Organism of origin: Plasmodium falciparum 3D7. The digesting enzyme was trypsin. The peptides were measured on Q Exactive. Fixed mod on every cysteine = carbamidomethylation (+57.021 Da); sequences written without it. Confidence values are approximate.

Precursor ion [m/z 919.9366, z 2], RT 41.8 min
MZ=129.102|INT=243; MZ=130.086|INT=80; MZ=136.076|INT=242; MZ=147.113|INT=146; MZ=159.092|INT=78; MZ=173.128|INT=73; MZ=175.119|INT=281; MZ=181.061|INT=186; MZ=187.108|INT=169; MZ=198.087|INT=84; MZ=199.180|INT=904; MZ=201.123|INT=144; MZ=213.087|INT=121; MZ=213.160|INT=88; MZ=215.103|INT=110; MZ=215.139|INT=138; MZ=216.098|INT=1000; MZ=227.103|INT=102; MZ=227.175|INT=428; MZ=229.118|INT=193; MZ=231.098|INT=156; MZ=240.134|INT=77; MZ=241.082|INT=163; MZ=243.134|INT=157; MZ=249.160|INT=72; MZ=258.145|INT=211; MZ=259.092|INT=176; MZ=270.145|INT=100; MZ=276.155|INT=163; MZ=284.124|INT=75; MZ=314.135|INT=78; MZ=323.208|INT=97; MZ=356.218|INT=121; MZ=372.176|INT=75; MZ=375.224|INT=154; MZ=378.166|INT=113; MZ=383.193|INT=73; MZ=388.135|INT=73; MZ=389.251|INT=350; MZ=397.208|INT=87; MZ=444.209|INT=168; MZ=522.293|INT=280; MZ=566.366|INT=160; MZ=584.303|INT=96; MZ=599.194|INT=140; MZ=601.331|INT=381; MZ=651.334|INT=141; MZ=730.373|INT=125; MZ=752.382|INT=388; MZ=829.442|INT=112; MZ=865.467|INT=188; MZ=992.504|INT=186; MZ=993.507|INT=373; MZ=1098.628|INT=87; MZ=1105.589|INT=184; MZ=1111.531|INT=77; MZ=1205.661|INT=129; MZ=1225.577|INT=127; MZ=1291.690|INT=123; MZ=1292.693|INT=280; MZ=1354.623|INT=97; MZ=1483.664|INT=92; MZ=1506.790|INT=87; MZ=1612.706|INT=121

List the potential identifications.
1) IIEEENDMITEFVEK [near certain, 99%]

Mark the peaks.
y1-H2O = 129.102; y1-NH3 = 130.086; y1 = 147.113; a2 = 199.180; b2 = 227.175; y2-H2O = 258.145; y2 = 276.155; b3 = 356.218; int. IEE = 372.176; y3 = 375.224; int. TEF = 378.166; int. EEE = 388.135; y4 = 522.293; y5 = 651.334; y6 = 752.382; y7 = 865.467; y9 = 1111.531; y10 = 1225.577; y11 = 1354.623; y12 = 1483.664; y13 = 1612.706